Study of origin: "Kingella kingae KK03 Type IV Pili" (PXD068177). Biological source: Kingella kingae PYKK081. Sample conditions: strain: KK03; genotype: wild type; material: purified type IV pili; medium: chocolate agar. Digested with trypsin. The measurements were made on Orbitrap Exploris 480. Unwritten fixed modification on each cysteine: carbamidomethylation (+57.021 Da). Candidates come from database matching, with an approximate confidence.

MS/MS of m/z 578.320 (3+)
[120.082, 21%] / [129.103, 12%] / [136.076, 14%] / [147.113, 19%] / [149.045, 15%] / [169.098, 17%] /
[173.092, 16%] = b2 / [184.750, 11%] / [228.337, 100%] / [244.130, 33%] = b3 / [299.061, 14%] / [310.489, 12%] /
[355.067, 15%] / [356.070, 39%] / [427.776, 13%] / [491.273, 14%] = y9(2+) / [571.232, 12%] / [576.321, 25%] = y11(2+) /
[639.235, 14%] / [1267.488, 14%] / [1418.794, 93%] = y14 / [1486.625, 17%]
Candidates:
* TAAAPAVAVPAGARPEQR | 0.90
Mods: none
Molecular formula: C74H125N25O23
Calculated monoisotopic mass: 1731.9380 Da
Intensity explained: 34%
Cleavages seen: 5 of 17
Taxon: Kingella kingae
Observed mass: 1731.938 Da
Order not shown by the fragments: T1-A2, P5-V7, A8-V9, P10-R18